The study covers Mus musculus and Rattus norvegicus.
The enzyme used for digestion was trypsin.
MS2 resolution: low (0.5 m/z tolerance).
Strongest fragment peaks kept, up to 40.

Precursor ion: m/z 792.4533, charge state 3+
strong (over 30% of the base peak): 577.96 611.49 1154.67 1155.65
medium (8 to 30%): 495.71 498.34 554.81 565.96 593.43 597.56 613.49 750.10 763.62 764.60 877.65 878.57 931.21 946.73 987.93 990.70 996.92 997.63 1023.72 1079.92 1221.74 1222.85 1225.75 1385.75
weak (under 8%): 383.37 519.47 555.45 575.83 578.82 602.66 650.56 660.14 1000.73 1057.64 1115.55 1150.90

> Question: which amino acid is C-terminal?
Lysine, i.e. K.

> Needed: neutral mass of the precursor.
The neutral mass is 2374.338 Da, from (m/z − 1.00728) × 3.

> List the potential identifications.
RLLPIGLNIC(cam)APGDQELIALAK
Certainty: 0.99

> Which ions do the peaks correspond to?
383.37: b3, 498.34: y5-NH3, 575.83: b10²⁺, 577.96: y11²⁺, 593.43: b5, 611.49: b11²⁺, 613.49: y12²⁺, 650.56: b6, 660.14: b12²⁺, 750.10: y14²⁺, 763.62: b7, 764.60: b7 iso1, 877.65: b8, 878.57: b8 iso1, 931.21: b17²⁺, 987.93: b18²⁺, 990.70: b9, 996.92: y19²⁺, 1000.73: y9, 1057.64: y10, 1079.92: b20²⁺, 1115.55: b21²⁺, 1150.90: b10, 1154.67: y11, 1155.65: y11 iso1, 1221.74: b11, 1222.85: b11 iso1, 1225.75: y12, 1385.75: y13